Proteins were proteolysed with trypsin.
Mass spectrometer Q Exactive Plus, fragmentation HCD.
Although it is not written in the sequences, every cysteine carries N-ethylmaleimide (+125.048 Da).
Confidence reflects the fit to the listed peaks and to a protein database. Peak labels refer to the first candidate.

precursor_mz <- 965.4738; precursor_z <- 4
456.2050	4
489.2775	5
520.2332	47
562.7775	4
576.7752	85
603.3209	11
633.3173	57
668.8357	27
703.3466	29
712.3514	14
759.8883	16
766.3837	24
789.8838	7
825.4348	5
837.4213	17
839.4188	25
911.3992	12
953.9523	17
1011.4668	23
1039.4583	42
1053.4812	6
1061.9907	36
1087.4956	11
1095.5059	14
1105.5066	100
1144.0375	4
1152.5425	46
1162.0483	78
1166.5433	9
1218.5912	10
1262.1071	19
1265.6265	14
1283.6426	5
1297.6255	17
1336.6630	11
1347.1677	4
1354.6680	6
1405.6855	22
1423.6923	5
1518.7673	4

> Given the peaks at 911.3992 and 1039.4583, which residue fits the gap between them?
The match is glutamine (Q): gap 128.0591, residue mass 128.0586.

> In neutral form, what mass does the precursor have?
3857.866 Da; that is (m/z − 1.00728) times 4.

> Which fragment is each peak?
b8²⁺ = 456.21 | y4 = 489.28 | b9²⁺ = 520.23 | b10²⁺ = 576.78 | y5 = 603.32 | b11²⁺ = 633.32 | b12²⁺ = 668.84 | b13-H2O²⁺ = 703.35 | b13²⁺ = 712.35 | b14-H2O²⁺ = 759.89 | y6 = 766.38 | y13²⁺ = 789.88 | b15²⁺ = 825.43 | y7 = 837.42 | y14²⁺ = 839.42 | b8 = 911.40 | y16²⁺ = 953.95 | y17²⁺ = 1011.47 | b9 = 1039.46 | y18-NH3²⁺ = 1053.48 | y18²⁺ = 1061.99 | y9 = 1095.51 | y19²⁺ = 1105.51 | b10 = 1152.54 | y20²⁺ = 1162.05 | y10 = 1166.54 | y21²⁺ = 1218.59 | y22²⁺ = 1262.11 | b11 = 1265.63 | y23²⁺ = 1297.63 | b12 = 1336.66 | b24²⁺ = 1347.17 | b13-H2O = 1405.69 | b13 = 1423.69 | b14-H2O = 1518.77

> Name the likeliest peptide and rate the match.
[Acetyl]-AADQAHFQQLLASLLSTDNDVRQQAEEAYNNLSR (very strong)